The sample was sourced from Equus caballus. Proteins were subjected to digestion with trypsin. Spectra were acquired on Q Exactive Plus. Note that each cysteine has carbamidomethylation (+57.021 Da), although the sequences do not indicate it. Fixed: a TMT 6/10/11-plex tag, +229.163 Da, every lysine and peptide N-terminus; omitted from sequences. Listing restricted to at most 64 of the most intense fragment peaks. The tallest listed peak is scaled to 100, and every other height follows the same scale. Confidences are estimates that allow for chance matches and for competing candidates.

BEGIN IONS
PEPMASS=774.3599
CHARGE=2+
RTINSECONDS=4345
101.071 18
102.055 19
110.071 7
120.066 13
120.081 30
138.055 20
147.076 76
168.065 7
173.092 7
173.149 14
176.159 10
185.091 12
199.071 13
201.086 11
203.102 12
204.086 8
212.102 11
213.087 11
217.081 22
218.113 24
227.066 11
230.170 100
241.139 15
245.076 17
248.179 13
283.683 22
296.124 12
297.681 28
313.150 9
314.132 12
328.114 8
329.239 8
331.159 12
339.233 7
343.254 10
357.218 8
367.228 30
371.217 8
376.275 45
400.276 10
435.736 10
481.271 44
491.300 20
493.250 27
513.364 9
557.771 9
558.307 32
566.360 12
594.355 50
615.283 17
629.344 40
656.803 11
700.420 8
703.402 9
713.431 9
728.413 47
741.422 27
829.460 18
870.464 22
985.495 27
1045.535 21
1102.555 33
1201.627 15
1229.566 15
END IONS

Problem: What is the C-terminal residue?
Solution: Glutamine, written Q.

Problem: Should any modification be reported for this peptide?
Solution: No, none.

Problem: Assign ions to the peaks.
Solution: 101.071 immonium Q, 102.055 immonium E, 110.071 immonium H, 120.081 immonium F, 147.076 y1, 201.086 y2-NH3, 218.113 y2, 230.170 cleaved tag, 339.233 a1, 367.228 b1, 435.736 b5 2+, 481.271 b2, 493.250 b6 2+, 557.771 b7 2+, 566.360 a3, 594.355 b3, 615.283 b8 2+, 656.803 b9-H2O 2+, 713.431 a4, 741.422 b4, 870.464 b5, 985.495 b6, 1229.566 b8

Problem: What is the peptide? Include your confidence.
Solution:
#1 HNLFEDEDTAQ | near certain

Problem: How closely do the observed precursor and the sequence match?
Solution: From the calculated m/z, 774.3624, an error of -3.2 ppm follows.

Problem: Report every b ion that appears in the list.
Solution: b1, b2, b3, b4, b5, b6, b7 and b8.

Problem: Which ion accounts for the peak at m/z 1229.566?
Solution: That's b8 at m/z 1229.566, in other words the first 8 residues (HNLFEDED), charge 1+.